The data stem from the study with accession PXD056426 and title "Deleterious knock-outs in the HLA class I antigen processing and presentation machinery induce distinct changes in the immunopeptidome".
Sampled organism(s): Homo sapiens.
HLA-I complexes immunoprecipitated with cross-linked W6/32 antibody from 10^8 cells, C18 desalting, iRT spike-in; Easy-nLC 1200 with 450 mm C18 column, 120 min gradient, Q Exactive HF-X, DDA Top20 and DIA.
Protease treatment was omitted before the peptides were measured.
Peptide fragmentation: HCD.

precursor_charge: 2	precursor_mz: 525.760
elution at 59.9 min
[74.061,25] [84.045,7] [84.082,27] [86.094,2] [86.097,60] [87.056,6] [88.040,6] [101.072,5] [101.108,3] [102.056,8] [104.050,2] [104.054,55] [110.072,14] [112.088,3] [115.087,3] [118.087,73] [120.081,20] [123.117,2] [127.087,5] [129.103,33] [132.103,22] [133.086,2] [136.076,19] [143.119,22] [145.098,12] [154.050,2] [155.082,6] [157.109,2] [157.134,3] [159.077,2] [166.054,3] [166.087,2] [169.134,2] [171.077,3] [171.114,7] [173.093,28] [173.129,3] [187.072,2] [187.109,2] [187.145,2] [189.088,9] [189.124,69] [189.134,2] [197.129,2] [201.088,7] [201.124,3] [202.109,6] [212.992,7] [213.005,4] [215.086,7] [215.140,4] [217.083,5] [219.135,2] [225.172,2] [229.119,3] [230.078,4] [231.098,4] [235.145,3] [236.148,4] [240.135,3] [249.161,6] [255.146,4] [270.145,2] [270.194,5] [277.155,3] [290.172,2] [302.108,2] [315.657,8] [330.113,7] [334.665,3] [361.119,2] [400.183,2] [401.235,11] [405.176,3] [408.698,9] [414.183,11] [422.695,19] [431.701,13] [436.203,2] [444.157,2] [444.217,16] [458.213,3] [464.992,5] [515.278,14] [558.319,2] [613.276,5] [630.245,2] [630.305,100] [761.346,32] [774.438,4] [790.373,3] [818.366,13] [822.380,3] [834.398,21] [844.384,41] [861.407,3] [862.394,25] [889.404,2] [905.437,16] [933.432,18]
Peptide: RLMNDMTAV - confident
PTMs: none; Molecular formula: C42H75N13O14S2; Calculated mass: 1049.4998 Da; Cleavages seen: 7 of 8; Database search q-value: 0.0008; Protein's organism: Homo sapiens
Ion assignments: 74.061 Imm-T, 86.097 Imm-L/I, 87.056 Imm-N, 88.040 Imm-D, 104.054 Imm-M, 112.088 Imm-R-NH3, 118.087 y(1), 145.098 int. TA-CO, 155.082 int. TA-H2O, 171.114 y(2)-H2O, 173.093 int. TA, 189.124 y(2), 230.078 int. ND, 270.194 b(2), 290.172 y(3), 315.657 b(5)²⁺, 361.119 int. MND, 401.235 b(3), 422.695 b(7)-H2O²⁺, 431.701 b(7)²⁺, 458.213 b(8)-H2O²⁺, 515.278 b(4), 613.276 b(5)-NH3, 630.305 b(5), 761.346 b(6), 834.398 a(7), 844.384 b(7)-H2O, 862.394 b(7), 905.437 a(8), 933.432 b(8)